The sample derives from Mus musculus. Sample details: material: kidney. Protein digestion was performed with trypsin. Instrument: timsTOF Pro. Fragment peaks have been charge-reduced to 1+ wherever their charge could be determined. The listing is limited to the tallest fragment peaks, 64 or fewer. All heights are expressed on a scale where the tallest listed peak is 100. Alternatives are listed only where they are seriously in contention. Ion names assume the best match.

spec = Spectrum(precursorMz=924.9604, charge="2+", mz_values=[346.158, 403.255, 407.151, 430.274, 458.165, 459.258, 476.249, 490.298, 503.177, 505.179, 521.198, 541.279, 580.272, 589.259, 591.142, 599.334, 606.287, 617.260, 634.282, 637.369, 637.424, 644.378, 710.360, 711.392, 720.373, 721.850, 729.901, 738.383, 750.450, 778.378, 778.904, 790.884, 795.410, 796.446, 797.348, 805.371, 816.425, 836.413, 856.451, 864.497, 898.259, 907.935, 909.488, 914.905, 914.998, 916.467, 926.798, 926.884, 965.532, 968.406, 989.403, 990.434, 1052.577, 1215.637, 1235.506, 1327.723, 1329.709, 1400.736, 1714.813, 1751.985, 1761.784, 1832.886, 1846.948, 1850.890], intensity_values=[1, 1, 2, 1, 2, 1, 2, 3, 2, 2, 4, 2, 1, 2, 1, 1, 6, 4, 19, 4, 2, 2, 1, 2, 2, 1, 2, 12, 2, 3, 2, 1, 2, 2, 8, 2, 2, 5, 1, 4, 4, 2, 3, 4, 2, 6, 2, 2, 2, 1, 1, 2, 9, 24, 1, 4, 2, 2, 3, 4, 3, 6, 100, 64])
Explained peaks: y3 +TK(+86.04)R at 490.298, y4 +F at 637.369, y5 +I at 750.450, y6 +N at 864.497, y7 +T at 965.532, y8 +S at 1052.577, y9 +Y at 1215.637, y12++ +NNI at 778.904, b3 +EYN at 407.151, b4 +N at 521.198, b5 +I at 634.282, b6 +Y at 797.348, b5-NH3 at 617.260, b8-NH3 at 968.406, a5 at 606.287, int(TNIF) at 476.249
ID: EYNNIYSTNIFTK(+86.04)R
Confidence: more likely than not, 80%
Other contenders: anything else - less likely, 20%
Neutral mass: 1847.906 Da